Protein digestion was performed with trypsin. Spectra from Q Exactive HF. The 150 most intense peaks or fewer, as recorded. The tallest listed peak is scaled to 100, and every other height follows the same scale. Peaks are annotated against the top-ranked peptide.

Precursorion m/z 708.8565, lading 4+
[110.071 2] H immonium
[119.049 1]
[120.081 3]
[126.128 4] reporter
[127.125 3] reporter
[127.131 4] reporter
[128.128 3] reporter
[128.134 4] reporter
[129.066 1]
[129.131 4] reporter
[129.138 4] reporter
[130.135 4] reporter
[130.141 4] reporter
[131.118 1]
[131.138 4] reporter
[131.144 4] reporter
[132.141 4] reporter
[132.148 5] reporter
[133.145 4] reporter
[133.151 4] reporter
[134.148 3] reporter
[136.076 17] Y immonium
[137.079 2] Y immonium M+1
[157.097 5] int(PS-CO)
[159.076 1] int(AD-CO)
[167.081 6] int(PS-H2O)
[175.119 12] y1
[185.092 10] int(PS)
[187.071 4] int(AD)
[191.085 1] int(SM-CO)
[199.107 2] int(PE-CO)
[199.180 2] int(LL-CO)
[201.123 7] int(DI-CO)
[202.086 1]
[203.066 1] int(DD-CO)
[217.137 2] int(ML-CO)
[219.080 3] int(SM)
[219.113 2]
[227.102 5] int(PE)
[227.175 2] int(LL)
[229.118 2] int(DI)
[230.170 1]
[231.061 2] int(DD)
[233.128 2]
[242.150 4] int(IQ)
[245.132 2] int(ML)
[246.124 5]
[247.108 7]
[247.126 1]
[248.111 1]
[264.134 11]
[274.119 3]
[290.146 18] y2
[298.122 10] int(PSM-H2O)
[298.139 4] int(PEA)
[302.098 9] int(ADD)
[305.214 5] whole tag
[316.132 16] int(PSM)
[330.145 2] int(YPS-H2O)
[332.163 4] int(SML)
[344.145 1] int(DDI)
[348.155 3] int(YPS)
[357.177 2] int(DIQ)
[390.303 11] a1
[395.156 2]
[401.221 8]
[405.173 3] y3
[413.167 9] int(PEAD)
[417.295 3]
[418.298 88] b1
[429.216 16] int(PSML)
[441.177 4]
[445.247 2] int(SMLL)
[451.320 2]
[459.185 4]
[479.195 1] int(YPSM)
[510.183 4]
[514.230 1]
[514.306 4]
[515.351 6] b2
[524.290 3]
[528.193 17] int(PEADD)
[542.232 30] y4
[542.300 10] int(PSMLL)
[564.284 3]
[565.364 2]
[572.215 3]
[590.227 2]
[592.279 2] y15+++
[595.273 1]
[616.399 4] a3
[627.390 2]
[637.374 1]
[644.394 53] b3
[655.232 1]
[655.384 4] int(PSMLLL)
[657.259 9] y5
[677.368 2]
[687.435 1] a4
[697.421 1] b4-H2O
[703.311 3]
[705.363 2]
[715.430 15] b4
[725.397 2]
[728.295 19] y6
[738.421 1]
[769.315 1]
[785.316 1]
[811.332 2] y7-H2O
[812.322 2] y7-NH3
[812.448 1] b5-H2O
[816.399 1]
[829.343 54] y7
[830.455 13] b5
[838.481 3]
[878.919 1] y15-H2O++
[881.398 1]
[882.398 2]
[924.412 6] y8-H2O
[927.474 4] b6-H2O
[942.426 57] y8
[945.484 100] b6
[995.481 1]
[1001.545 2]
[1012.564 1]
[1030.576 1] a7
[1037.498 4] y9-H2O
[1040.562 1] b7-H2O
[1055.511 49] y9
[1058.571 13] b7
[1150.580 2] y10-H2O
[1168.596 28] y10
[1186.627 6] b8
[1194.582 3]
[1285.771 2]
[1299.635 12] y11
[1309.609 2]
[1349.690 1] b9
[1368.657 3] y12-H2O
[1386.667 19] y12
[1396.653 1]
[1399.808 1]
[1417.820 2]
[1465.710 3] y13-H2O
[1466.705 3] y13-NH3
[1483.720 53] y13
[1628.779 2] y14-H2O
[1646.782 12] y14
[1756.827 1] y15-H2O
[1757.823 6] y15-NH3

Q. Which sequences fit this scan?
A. (+304.21)-LPEADDIQYPSMLLLTADHDDR
Conf.: 0.99